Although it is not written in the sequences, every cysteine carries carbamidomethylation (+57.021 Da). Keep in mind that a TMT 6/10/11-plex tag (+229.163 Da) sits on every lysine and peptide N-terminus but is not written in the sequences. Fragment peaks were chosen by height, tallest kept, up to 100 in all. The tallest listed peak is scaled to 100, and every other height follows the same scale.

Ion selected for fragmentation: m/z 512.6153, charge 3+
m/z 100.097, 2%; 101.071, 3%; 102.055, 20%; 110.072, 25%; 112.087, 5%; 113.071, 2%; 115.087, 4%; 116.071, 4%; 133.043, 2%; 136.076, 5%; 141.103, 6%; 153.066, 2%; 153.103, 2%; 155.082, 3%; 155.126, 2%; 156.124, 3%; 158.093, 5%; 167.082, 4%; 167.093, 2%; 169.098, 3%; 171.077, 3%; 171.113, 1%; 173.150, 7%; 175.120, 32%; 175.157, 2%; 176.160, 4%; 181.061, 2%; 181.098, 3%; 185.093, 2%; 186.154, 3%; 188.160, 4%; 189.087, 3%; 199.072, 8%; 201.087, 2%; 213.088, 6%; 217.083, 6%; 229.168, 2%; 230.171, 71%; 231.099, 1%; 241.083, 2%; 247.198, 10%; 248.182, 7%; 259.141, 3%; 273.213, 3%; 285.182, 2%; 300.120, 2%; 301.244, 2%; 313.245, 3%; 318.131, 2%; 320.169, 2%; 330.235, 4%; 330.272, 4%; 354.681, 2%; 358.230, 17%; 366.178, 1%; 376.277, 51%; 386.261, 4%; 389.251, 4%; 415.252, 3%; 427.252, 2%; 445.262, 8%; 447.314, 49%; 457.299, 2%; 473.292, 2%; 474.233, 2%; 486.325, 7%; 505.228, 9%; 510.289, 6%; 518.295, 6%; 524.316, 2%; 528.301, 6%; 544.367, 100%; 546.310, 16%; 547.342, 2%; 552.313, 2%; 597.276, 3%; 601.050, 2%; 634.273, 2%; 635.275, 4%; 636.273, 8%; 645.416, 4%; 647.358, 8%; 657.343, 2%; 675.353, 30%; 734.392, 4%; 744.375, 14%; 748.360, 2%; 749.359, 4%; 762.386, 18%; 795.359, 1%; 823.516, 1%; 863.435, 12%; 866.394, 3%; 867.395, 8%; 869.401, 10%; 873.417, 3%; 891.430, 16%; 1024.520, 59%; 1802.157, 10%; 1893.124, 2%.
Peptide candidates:
1. QSTESETPAK [99%]
From protein: GRB2-associated-binding protein 1 (GAB1, Q13480)
Residues: 682-691
Protein's organism: Homo sapiens
Neutral mass: 1534.824 Da
Marked peaks: 544.367 = y3 | 230.171 = whole tag | 376.277 = y1 | 447.314 = y2 | 675.353 = b4 | 102.055 = immonium E | 762.386 = b5 | 358.230 = b1 | 891.430 = b6 | 546.310 = b3 | 744.375 = b5-H2O | 863.435 = a6 | 445.262 = b2 | 199.072 = internal ES-H2O | 647.358 = a4 | 217.083 = internal ES | 141.103 = internal PA-CO | 528.301 = b3-H2O | 213.088 = internal TE-H2O | 330.235 = a1 | 734.392 = a5 | 645.416 = y4 | 101.071 = immonium Q | 169.098 = internal PA | 873.417 = b6-H2O | 171.077 = internal ST-H2O | 189.087 = internal ST | 300.120 = internal STE-H2O | 657.343 = b4-H2O | 318.131 = internal STE | 427.252 = b2-H2O | 231.099 = internal TE

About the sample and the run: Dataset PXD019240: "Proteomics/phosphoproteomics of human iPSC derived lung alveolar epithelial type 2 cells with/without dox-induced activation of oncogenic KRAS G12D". The biological source of the sample is Homo sapiens. Recorded for this sample: strain: iPSC line with NKX2-1 GFP and SFTPC tdTomato reporters; material: iPSC-derived alveolar epithelial type 2 cells; genotype: doxycycline-inducible KRAS G12D in AAVS1; extract: whole proteome; tmt mix: doxycycline vs vehicle. Protease used: trypsin. These spectra were measured on Q Exactive HF-X. Multiply charged fragments may be listed at their singly charged m/z, since the data were charge-deconvoluted.